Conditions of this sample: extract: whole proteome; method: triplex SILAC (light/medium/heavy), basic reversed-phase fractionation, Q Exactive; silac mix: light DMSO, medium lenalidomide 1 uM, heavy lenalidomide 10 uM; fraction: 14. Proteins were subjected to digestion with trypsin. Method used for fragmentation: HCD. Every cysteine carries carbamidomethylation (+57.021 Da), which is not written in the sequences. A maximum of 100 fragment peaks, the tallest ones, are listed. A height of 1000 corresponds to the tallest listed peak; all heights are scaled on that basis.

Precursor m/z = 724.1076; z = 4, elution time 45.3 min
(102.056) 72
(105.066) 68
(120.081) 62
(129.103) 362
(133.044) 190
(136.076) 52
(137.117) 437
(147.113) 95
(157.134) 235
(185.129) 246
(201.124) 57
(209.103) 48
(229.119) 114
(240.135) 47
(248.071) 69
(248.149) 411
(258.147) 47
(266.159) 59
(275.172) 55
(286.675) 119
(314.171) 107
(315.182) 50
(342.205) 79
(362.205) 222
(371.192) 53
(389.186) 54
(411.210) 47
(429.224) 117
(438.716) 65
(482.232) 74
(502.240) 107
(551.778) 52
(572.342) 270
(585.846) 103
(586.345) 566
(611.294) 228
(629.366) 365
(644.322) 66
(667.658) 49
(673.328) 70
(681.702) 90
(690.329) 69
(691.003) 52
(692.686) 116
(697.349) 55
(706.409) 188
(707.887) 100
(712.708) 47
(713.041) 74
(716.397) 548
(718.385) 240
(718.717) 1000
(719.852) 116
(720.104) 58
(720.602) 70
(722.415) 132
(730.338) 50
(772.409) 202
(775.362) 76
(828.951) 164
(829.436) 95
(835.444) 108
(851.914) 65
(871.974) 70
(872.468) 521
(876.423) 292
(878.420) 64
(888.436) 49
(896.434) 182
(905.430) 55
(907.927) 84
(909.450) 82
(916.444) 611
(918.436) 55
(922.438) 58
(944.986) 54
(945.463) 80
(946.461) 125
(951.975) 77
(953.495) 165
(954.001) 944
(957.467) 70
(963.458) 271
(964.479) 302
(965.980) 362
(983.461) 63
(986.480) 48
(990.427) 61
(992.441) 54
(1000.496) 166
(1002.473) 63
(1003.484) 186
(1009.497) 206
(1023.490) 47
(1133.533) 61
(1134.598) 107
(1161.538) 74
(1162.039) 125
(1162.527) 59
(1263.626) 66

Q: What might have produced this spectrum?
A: KMEKEELDVSVREEEVSCSGPLSQK 0.99

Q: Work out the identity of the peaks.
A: 147.113 = y(1) +K, 275.172 = y(2) +Q, 362.205 = y(3) +S, 572.342 = y(5) +PL, 286.675 = y(5)^2, 629.366 = y(6) +G, 315.182 = y(6)^2, 716.397 = y(7) +S, 876.423 = y(8) +C, 438.716 = y(8)^2, 963.458 = y(9) +S, 482.232 = y(9)^2, 896.434 = y(16)^2, 922.438 = y(24)^3, 389.186 = b(3) +KME, 775.362 = b(6) +KEE, 1003.484 = b(8) +LD, 502.240 = b(8)^2, 551.778 = b(9)^2 +V, 851.914 = b(14)^2, 916.444 = b(15)^2 +E, 611.294 = b(15)^3, 965.980 = b(16)^2 +V, 644.322 = b(16)^3, 1009.497 = b(17)^2 +S, 673.328 = b(17)^3, 1161.538 = b(20)^2 +CSG, 129.103 = y(1)-H2O, 258.147 = y(2)-NH3, 907.927 = b(15)-NH3^2, 957.467 = b(16)-NH3^2, 1000.496 = b(17)-H2O^2, 719.852 = parent-NH3^4, 102.056 = imm E, 133.044 = imm C(cam), 720.104 = parent-NH3^4 13C, 1162.039 = b(20)^2 13C